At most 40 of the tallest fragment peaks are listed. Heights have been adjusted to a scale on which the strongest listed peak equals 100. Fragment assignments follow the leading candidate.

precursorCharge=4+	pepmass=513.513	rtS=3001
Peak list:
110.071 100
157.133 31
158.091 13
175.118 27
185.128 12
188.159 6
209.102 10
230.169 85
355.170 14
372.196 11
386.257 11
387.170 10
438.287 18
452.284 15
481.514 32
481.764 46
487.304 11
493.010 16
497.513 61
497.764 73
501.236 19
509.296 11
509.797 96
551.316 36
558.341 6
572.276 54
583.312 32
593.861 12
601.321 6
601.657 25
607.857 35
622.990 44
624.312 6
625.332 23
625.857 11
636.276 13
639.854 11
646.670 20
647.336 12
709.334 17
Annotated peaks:
175.118  y1
636.276  y5
387.170  y6 2+
452.284  b4 2+
509.797  b5 2+
583.312  b6 2+
639.854  b7 2+
158.091  y1-NH3
372.196  y3-CH4SO
501.236  y4-CH4SO
572.276  y5-CH4SO
709.334  y6-CH4SO
355.170  y6-CH4SO 2+
386.257  b3-H2O 2+
497.513  precursor-CH4SO 4+
110.071  Imm-H
230.169  whole tag
497.764  precursor-CH4SO 4+ isotope
Candidate sequences:
1) (+229.16)-K(+229.16)TTNDM(+15.99)IHAENM(+15.99)R (confidence 99%)
Mods: a TMT 6/10/11-plex tag on the N-terminus, a TMT 6/10/11-plex tag on K1, oxidation on M6 and oxidation on M12
Cleavages seen: 6 of 12
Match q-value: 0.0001
From protein: Moesin (Msn, O35763)
Location: 538-550
Species: Rattus norvegicus
Measured neutral mass: 2050.023 Da

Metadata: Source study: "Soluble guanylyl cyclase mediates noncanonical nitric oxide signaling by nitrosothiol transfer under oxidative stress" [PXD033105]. Organisms in this study: Mus musculus and Rattus norvegicus. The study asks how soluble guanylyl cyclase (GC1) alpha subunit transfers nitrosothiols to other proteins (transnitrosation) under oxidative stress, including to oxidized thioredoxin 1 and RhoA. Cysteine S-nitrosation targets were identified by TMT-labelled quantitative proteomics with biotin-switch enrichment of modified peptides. Proteins digested with trypsin, TMT 10-plex labelled, pooled, high-pH RP fractionated; biotinylated (formerly S-nitrosated) peptides enriched by avidin affinity; nano-LC C18 on Orbitrap, data-dependent CID MS/MS. The protein sample was treated with trypsin for digestion. Instrument: Q Exactive HF.